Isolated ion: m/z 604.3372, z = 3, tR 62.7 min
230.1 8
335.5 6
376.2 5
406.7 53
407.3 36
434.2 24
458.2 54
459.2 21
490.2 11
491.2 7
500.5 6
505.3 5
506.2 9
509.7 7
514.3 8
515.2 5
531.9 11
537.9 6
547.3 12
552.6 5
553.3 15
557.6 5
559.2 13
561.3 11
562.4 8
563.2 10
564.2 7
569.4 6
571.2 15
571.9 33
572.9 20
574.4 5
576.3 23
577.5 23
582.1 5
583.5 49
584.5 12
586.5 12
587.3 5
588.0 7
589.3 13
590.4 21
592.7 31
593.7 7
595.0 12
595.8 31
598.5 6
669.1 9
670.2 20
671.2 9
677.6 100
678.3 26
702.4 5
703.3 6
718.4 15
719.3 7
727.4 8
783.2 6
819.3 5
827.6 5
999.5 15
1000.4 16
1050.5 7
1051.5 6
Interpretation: [TMT6plex]-RVVIDNTNPDVPSR (0.98)
Modified residues: a TMT 6/10/11-plex tag on the N-terminus
Mass error: -0.1 ppm
Backbone bonds with an ion: 5 of 13
Species: Mus musculus
Peak assignments:
230.1 8 ?
335.5 6 ?
376.2 5 ?
406.7 53 b5++
407.3 36 ?
434.2 24 y8-H2O++
458.2 54 y4
459.2 21 y4 isotope
490.2 11 ?
491.2 7 ?
500.5 6 y9++
505.3 5 ?
506.2 9 ?
509.7 7 ?
514.3 8 b7++
515.2 5 ?
531.9 11 ?
537.9 6 ?
547.3 12 ?
552.6 5 ?
553.3 15 ?
557.6 5 y10++
559.2 13 ?
561.3 11 ?
562.4 8 ?
563.2 10 ?
564.2 7 ?
569.4 6 ?
571.2 15 b8++
571.9 33 ?
572.9 20 ?
574.4 5 ?
576.3 23 ?
577.5 23 ?
582.1 5 ?
583.5 49 ?
584.5 12 ?
586.5 12 ?
587.3 5 ?
588.0 7 ?
589.3 13 ?
590.4 21 ?
592.7 31 ?
593.7 7 ?
595.0 12 ?
595.8 31 ?
598.5 6 parent-H2O+++
669.1 9 ?
670.2 20 y6
671.2 9 y6 isotope
677.6 100 b10++
678.3 26 ?
702.4 5 ?
703.3 6 ?
718.4 15 ?
719.3 7 ?
727.4 8 ?
783.2 6 ?
819.3 5 ?
827.6 5 ?
999.5 15 y9
1000.4 16 ?
1050.5 7 ?
1051.5 6 ?

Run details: Sample: Mus musculus. Proteins were subjected to digestion with trypsin. Acquired on Orbitrap Fusion Lumos with CID. Fragments were measured at unit resolution, so match them within 0.5 m/z.